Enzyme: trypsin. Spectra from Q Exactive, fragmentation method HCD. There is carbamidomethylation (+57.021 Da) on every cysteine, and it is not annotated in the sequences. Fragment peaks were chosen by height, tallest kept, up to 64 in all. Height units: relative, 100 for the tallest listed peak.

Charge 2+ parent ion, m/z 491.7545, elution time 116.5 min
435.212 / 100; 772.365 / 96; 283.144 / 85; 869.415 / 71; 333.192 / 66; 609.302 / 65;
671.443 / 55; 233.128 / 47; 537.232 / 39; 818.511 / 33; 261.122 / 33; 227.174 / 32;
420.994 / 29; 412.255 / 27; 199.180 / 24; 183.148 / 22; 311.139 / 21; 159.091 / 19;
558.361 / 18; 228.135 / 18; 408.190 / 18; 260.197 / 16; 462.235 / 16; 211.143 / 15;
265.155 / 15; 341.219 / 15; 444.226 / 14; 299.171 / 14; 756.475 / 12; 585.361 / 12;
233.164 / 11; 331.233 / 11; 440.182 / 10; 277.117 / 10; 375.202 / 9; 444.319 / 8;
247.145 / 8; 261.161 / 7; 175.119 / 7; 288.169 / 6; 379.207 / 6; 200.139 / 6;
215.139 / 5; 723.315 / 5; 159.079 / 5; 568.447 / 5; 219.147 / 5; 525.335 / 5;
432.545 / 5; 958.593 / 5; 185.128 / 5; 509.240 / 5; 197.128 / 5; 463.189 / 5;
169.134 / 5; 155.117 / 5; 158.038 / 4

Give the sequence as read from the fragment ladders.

The precursor is at m/z 491.7545, its charge is 2+, and its neutral mass is 981.494 Da.

From a start of water plus a proton (19.018), the y ions read from the C-terminal end:
y2 333.192: +314.174 = tentatively K + W, order unknown
y3 462.235: +129.043 = E
y4 609.302: +147.067 = F
y5 772.365: +163.063 = Y
y6 869.415: +97.050 = P
Going from the last y ion to the whole peptide (MH+): 113.09 = L/I

Sequence with mass gaps: LPYFE{314.174}. I and L are not distinguished.

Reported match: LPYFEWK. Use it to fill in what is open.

- WK: calculated 314.174, observed 314.174
Total: 981.496 Da calculated, 981.494 Da from the precursor.

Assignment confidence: confident
Peak identities:
  435.212 y6++
  772.365 y5
  869.415 y6
  333.192 y2
  609.302 y4
  537.232 internal PYFE
  183.148 a2
  159.091 immonium W
  408.190 internal PYF
  462.235 y3
  211.143 b2
  444.226 y3-H2O
  440.182 internal YFE
  723.315 internal PYFEW
Apparently also in the isolation window: YFINLAIK, 2+, precursor 491.29. Ions: y2 260.197, b2 311.139, y3 331.233, y4 444.319, y5 558.361, y6 671.443, y7 818.511